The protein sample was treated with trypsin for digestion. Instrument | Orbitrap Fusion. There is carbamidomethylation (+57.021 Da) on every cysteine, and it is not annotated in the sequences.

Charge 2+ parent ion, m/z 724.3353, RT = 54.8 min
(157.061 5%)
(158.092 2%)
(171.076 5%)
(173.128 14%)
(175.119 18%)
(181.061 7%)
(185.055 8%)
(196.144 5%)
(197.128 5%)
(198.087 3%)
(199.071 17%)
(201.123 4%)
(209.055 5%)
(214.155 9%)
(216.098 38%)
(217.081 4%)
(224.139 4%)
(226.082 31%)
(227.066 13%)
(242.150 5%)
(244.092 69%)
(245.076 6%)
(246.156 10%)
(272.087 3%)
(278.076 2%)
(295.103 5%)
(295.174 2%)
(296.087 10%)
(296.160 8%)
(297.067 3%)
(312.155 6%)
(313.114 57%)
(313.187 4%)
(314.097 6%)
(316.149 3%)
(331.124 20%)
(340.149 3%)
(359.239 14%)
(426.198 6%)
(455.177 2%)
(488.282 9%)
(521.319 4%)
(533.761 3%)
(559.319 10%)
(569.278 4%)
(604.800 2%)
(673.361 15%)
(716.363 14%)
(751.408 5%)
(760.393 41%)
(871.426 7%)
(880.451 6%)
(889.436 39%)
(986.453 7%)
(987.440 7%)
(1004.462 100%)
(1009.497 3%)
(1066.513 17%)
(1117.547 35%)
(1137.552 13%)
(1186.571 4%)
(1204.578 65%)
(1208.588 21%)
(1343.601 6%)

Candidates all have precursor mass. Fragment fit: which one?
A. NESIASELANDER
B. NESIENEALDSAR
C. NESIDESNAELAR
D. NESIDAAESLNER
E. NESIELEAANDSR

It's C: NESIDESNAELAR.

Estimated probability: 99%
Explained peaks: 1004.462 -> y9; 244.092 -> b2; 1204.578 -> y11; 313.114 -> b3-H2O; 760.393 -> y7; 889.436 -> y8; 216.098 -> a2; 1117.547 -> y10; 226.082 -> b2-H2O; 331.124 -> b3; 175.119 -> y1; 199.071 -> internal-ES-H2O; 673.361 -> y6; 359.239 -> y3; 173.128 -> internal-SI-CO; 227.066 -> b2-NH3; 559.319 -> y5; 246.156 -> y2; 488.282 -> y4; 871.426 -> y8-H2O; 987.440 -> y9-NH3; 986.453 -> y9-H2O; 245.076 -> internal-DE; 314.097 -> b3-NH3; 426.198 -> b4-H2O; 201.123 -> internal-SI; 217.081 -> internal-ES; 1186.571 -> y11-H2O; 316.149 -> internal-SID; 158.092 -> y1-NH3